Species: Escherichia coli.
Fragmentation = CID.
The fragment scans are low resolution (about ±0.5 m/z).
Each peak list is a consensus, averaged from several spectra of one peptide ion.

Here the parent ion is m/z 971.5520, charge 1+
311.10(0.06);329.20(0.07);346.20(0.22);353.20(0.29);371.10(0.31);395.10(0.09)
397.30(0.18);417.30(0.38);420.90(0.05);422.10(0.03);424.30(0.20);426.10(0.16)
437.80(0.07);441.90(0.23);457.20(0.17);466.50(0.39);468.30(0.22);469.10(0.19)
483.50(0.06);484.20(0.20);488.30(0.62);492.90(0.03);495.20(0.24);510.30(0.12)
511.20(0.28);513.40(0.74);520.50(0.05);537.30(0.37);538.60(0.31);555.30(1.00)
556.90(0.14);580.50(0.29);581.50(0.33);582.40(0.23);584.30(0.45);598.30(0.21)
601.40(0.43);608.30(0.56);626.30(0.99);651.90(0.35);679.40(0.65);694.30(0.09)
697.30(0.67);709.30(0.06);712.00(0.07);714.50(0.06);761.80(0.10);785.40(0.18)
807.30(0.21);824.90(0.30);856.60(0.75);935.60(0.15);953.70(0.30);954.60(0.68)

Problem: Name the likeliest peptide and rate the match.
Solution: DAALIAAAQK
How sure: secure, 99%

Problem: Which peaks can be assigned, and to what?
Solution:
y3 346.20
b4 371.10
y4 417.30
b5 484.20
y5 488.30
b6-H2O 537.30
b6 555.30
y6-NH3 584.30
a7 598.30
y6 601.40
b7-H2O 608.30
b7 626.30
b8-H2O 679.40
b8 697.30
y7 714.50
y8 785.40
b9-H2O 807.30
y9 856.60

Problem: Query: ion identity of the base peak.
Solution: m/z: 555.30 | Ion: b6 | Description: the first 6 residues (DAALIA), charge 1+

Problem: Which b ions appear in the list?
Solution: b4, b5, b6, b7 and b8.